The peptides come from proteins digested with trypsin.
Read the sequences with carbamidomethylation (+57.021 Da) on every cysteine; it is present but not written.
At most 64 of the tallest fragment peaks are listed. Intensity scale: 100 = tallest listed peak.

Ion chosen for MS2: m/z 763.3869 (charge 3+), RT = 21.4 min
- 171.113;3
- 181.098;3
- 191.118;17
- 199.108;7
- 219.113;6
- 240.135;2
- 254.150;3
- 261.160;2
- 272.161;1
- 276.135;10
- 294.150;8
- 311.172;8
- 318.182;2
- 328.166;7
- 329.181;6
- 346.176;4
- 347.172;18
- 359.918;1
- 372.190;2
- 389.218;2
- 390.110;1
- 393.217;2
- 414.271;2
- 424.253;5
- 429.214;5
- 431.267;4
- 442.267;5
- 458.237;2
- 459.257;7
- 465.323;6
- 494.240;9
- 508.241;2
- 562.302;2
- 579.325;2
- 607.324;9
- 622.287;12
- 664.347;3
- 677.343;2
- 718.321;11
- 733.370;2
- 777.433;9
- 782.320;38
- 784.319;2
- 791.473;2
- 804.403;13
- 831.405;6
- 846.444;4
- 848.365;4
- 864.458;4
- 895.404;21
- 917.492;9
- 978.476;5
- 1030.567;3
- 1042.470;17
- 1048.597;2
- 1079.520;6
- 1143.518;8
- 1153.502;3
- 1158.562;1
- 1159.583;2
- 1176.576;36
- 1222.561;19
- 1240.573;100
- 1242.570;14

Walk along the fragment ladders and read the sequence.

The precursor ion (m/z 763.3869, charge 3+) has a neutral mass of 2287.139 Da.

For the y series, read from the C-terminus and start from water plus a proton (19.018):
y2 294.150: +275.132 = perhaps F + Q, or K + M(+15.99) (order unknown)
y3 393.217: +99.067 = V
y4 508.241: +115.024 = D
y5 622.287: +114.046 = N
y6 782.320: +160.033 = C(+57.02)
y7 895.404: +113.084 = L/I
y8 1042.470: +147.066 = F
y9 1143.518: +101.048 = T
y10 1240.573: +97.055 = P
From the last y ion to the intact peptide (MH+): 1047.57 = an unassigned stretch

The b series is read from the N-terminus and starts from a proton (1.007):
b2 219.113: +218.106 = perhaps A + F (order unknown)
b3 347.172: +128.059 = Q
b4 494.240: +147.068 = F
b5 607.324: +113.084 = L/I
b6 664.347: +57.023 = G
b7 777.433: +113.086 = L/I
b8 864.458: +87.025 = S

Given the precursor mass, the b ion at 864.458 and the y ion at 1240.573 break bonds that are 184.12 apart: perhaps A + L/I (order unknown)

From these steps alone: [218.106]QFLGLS[184.12]PTFLCNDV[275.132]. Any L could be I.

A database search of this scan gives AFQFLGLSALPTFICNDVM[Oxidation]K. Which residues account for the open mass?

218.106: AF, 218.106 by calculation
184.12: AL, 184.121 by calculation
275.132: M[Oxidation]K, 275.130 by calculation
Calculated mass 2287.138 Da; observed 2287.139 Da.

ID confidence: secure, 99%
Peak annotations: internal-LG at 171.113, internal-PT-H2O at 181.098, a2 at 191.118, internal-PT at 199.108, b2 at 219.113, internal-LSA-H2O at 254.150, internal-FL at 261.160, internal-LSA at 272.161, internal-FQ at 276.135, y2 at 294.150, internal-FLG at 318.182, internal-PTF-H2O at 328.166, internal-GLSA at 329.181, internal-PTF at 346.176, b3 at 347.172, internal-QFL at 389.218, internal-CND at 390.110, y3 at 393.217, internal-FLGL at 431.267, internal-LPTF at 459.257, b4 at 494.240, y4 at 508.241, a5 at 579.325, b5 at 607.324, y5 at 622.287, b6 at 664.347, y6-CH4SO at 718.321, b7 at 777.433, y6 at 782.320, y7-CH4SO at 831.405, b8-H2O at 846.444, b8 at 864.458, y7 at 895.404, b9-H2O at 917.492, y8-CH4SO at 978.476, b10-H2O at 1030.567, y8 at 1042.470, y9-CH4SO at 1079.520, y9 at 1143.518, y10-CH4SO at 1176.576, y10-H2O at 1222.561, y10 at 1240.573